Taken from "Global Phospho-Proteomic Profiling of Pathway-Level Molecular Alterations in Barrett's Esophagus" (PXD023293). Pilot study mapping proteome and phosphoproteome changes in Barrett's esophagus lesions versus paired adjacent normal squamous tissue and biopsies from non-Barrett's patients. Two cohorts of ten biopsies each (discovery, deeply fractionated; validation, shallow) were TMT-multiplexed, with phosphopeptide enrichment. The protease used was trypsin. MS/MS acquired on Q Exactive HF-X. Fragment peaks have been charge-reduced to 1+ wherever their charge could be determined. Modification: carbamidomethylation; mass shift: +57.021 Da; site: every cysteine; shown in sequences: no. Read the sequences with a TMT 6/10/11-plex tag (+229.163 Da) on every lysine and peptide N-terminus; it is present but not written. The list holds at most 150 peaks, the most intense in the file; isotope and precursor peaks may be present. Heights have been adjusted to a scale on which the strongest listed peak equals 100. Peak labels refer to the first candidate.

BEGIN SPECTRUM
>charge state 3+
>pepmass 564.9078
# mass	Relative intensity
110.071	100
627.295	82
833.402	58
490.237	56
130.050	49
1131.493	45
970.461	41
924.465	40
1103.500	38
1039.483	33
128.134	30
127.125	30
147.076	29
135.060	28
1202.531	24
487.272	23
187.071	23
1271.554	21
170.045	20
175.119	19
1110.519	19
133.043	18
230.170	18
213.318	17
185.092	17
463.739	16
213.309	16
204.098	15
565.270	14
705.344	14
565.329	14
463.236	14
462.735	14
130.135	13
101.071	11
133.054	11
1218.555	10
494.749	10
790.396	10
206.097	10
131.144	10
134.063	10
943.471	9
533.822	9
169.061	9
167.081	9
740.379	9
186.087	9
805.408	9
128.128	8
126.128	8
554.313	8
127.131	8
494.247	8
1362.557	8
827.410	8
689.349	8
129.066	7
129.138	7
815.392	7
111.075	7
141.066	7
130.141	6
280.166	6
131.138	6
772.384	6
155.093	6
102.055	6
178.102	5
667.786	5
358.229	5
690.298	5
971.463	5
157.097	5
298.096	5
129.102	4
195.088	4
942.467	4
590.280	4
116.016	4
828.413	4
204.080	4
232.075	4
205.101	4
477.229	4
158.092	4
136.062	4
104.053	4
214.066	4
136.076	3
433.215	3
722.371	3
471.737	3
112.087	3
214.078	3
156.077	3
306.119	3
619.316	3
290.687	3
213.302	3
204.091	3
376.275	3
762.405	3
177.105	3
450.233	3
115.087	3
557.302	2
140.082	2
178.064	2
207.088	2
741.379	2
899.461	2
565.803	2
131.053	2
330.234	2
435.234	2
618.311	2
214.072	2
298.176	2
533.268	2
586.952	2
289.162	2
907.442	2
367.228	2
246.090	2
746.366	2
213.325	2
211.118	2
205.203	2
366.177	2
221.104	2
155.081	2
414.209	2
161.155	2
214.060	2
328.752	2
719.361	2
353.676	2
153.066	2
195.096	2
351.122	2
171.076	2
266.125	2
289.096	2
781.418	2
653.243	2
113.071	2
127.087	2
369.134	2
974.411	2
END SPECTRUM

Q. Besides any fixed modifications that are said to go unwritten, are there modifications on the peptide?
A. No modification to report.

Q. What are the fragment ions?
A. 110.071 immonium H, 833.402 b5, 970.461 b6, 128.134 reporter, 127.125 reporter, 147.076 y1, 487.272 b2, 187.071 y2-NH3, 133.043 immonium C(cam), 230.170 whole tag, 204.098 y2, 705.344 b4, 130.135 reporter, 101.071 immonium Q, 131.144 reporter, 186.087 y2-H2O, 805.408 a5, 128.128 reporter, 126.128 reporter, 127.131 reporter, 129.066 y1-H2O, 129.138 reporter, 815.392 b5-H2O, 111.075 immonium H M+1, 130.141 reporter, 131.138 reporter, 102.055 immonium E, 358.229 b1, 971.463 b6 M+1, 942.467 a6, 205.101 y2 M+1, 104.053 immonium M, 330.234 a1, 618.311 b3, 369.134 HCA internal

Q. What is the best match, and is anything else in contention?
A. {"QEMSQHCACQGQ": "99%"}

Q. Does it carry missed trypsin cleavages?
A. No missed cleavages.

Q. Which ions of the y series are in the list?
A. y1 and y2.

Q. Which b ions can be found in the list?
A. b1, b2, b3, b4, b5 and b6.